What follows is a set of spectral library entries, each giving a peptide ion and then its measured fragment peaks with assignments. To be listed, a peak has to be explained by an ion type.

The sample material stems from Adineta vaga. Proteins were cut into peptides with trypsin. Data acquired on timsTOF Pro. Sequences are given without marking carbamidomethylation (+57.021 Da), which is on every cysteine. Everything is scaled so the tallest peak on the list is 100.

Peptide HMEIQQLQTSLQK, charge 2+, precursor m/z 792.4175
269.107(1)(b_2) 398.146(4)(b_3) 483.236(2)(a_4) 511.237(6)(b_4) 546.269(1)(b_9-18^2+) 576.335(3)(y_5) 639.292(4)(b_5) 646.332(2)(b_11-18^2+) 704.392(3)(y_6) 767.350(3)(b_6)
817.480(3)(y_7) 880.436(3)(b_7) 945.532(1)(y_8) 1008.493(4)(b_8) 1073.595(2)(y_9) 1109.539(2)(b_9) 1315.728(4)(y_11) 1583.823(100)(precursor)
Estimated confidence: near certain

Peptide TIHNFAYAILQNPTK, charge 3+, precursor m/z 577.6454
345.214(14)(y_3) 352.197(13)(b_3) 459.256(14)(y_4) 466.242(23)(b_4) 570.293(37)(y_5-17) 587.319(60)(y_5) 613.313(20)(b_5) 667.321(15)(b_6-17) 684.346(80)(b_6) 700.403(100)(y_6)
813.479(49)(y_7) 847.413(65)(b_7) 884.527(9)(y_8) 918.451(51)(b_8) 1031.539(15)(b_9)
Estimated confidence: near certain